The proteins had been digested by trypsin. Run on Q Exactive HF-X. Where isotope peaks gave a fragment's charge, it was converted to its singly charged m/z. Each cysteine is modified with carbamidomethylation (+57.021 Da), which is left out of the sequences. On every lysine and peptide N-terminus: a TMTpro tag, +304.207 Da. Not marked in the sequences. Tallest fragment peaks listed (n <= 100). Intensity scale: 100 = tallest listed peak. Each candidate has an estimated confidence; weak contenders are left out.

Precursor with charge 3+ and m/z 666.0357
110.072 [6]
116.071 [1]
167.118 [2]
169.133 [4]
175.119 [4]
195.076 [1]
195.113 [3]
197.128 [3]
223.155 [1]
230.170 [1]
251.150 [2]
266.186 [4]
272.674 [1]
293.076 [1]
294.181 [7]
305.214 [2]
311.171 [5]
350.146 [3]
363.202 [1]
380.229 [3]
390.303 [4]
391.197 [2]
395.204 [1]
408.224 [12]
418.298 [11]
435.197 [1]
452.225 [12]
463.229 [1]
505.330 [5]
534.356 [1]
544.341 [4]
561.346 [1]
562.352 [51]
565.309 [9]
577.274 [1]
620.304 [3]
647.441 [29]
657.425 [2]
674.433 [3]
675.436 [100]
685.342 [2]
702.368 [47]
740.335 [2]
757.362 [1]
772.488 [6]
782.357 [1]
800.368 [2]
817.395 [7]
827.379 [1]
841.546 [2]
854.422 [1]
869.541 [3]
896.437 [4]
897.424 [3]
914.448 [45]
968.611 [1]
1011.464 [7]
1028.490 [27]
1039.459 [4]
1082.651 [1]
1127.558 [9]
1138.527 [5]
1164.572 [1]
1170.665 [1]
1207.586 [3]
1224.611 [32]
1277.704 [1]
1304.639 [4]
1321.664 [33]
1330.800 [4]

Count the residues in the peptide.
It has 16 residues.

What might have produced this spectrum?
ISGLPPVNPDHLGGYR
Chance of being right: 99%
Runners-up: none

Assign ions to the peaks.
175.119	y1
395.204	y3
452.225	y4
565.309	y5
702.368	y6
817.395	y7
914.448	y8
1028.490	y9
1127.558	y10
1224.611	y11
1321.664	y12
418.298	b1
505.330	b2
562.352	b3
675.436	b4
772.488	b5
869.541	b6
968.611	b7
1082.651	b8
435.197	y4-NH3
685.342	y6-NH3
800.368	y7-NH3
896.437	y8-H2O
897.424	y8-NH3
1011.464	y9-NH3
1207.586	y11-NH3
1304.639	y12-NH3
544.341	b3-H2O
657.425	b4-H2O
1277.704	b10-NH3
390.303	a1
534.356	a3
647.441	a4
841.546	a6
167.118	internal PP-CO
169.133	internal PV-CO
195.113	internal PP
197.128	internal PV
223.155	internal HL-CO
251.150	internal HL
294.181	internal PPV
311.171	internal PVN
350.146	internal PDH
391.197	internal LGGY
408.224	internal PPVN
463.229	internal PDHL
577.274	internal PDHLGG
620.304	internal PPVNPD
110.072	imm(H)
305.214	cleaved tag

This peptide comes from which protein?
Calcium-binding mitochondrial carrier protein Aralar1 (SLC25A12, A0A9F2QY69), residues 626 to 641.

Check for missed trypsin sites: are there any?
It has none.

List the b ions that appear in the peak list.
b1, b2, b3, b4, b5, b6, b7 and b8.